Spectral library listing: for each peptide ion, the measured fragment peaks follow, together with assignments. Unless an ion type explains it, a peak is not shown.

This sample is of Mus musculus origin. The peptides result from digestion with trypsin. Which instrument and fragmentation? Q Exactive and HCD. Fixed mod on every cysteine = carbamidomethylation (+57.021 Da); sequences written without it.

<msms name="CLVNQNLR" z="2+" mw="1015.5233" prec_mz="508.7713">
<masses>72.082 84.045 86.097 87.056 101.072 112.088 133.043 158.094 175.119 243.110 246.128 256.111 274.123 288.204 345.197 373.191 385.222 402.248 499.766 500.260 530.304 627.322 644.349 726.386 743.417 856.495</masses>
<heights>194 18 210 11 12 14 199 15 129 20 999 16 306 37 17 80 16 48 37 45 93 63 412 46 575 51</heights>
<ion>"V immonium" "Q-NH3 immonium" "L/I immonium" "N immonium" "Q immonium" "R-NH3 immonium" "a1" "y1-NH3" "y1" "internal NQ" "a2" "b2-H2O" "b2" "y2" "a3" "b3" "y3-NH3" "y3" "parent-H2O 2+" "parent-NH3 2+" "y4" "y5-NH3" "y5" "y6-NH3" "y6" "y7"</ion>
</msms>
Conf.: 99%